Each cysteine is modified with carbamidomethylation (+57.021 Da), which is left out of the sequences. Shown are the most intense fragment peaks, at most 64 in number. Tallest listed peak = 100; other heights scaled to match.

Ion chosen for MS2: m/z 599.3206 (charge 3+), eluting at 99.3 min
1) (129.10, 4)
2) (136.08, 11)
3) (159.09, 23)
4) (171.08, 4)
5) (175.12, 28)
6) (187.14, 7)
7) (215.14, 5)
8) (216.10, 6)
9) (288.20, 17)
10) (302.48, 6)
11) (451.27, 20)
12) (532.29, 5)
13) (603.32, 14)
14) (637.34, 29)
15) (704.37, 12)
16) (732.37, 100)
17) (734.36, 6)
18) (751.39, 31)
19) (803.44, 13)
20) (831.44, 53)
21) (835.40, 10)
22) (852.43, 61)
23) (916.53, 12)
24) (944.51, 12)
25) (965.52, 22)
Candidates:
1. LRDFAEVLTNWYIR: near certain, 99%
Molecular formula: C84H126N22O22
Precursor mass error: -1.0 ppm
Bond coverage: 10 of 13
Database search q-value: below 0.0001
Peak assignments:
  136.08 Y immonium
  159.09 W immonium
  175.12 y1+
  187.14 internal-LT-CO
  215.14 internal-LT
  216.10 internal-TN
  288.20 y2+
  451.27 y3+
  532.29 b4+
  603.32 b5+
  637.34 y4+
  704.37 a6+
  732.37 b6+
  734.36 y5-NH3+
  751.39 y5+
  803.44 a7+
  831.44 b7+
  835.40 y6-NH3+
  852.43 y6+
  965.52 y7+

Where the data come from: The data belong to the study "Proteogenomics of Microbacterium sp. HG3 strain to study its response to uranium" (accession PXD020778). In terms of species, the sample is from Microbacterium sp. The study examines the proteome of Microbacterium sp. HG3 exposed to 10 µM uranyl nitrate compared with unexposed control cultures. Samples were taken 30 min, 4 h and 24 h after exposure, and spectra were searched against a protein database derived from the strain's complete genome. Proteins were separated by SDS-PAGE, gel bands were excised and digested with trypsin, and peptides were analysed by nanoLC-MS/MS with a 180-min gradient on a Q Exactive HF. Recorded for this sample: strain: HG3. The proteins were cleaved with trypsin. Instrument: Q Exactive HF.